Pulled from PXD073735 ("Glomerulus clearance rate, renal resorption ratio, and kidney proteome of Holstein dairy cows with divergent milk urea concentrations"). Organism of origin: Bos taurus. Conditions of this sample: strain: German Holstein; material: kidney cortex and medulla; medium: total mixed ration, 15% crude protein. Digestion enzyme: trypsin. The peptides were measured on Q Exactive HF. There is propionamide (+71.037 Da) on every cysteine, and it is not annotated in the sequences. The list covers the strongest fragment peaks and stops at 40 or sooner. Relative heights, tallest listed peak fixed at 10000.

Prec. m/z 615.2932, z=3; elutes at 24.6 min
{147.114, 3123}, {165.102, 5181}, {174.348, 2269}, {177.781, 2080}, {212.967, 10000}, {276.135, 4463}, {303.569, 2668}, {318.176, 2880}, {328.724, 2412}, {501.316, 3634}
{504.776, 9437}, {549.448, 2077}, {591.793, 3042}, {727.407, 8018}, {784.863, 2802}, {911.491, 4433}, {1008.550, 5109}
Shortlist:
1) FQEQECPPSPEPTRK: secure
Mods: only the fixed ones
Calculated mass: 1842.8570 Da
Explained intensity: 60%
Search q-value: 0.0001
Stretches of unproven order: F1-Q2, E3-E5, P8-S9, P10-E11, P12-R14
Fragment ions:
147.114: y1
501.316: y4
727.407: y6
911.491: y8
1008.550: y9
504.776: y9(2+)
591.793: y10(2+)
784.863: y13(2+)
276.135: b2